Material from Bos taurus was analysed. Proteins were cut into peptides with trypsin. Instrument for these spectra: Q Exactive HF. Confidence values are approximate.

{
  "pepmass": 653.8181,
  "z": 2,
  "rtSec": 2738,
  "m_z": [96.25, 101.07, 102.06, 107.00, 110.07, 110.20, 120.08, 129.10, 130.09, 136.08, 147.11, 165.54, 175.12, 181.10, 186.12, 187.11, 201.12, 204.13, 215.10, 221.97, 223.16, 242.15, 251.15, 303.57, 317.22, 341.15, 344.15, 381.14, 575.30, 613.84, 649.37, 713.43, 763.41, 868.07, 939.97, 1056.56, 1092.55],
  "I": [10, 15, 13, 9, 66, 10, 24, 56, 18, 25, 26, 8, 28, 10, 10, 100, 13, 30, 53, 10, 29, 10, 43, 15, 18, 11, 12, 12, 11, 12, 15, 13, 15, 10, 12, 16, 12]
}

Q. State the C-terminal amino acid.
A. Lysine, symbol K.

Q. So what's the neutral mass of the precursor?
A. A neutral mass of 1305.622 Da follows from (m/z − 1.00728) × 2.

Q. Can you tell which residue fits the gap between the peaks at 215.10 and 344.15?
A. Gap: 129.05 | Match: glutamate (E) | Residue mass: 129.04

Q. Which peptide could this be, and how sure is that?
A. DVEEANANFLGK
Posterior probability: 99%
Lower-ranked matches: none in contention

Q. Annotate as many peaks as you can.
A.
102.06  imm E
120.08  imm F
129.10  y1-H2O
130.09  y1-NH3
147.11  y1
186.12  y2-H2O
187.11  a2
204.13  y2
215.10  b2
317.22  y3
344.15  b3
649.37  y6
763.41  y7
1092.55  y10

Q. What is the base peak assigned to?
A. m/z 187.11 is due to a2, that is, the first 2 residues (DV), charge 1+, minus CO.

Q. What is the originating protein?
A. Guanylate cyclase soluble subunit alpha-1 (GUCY1A1, P19687), residues 675 to 686.

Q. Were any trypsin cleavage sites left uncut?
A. No site was missed.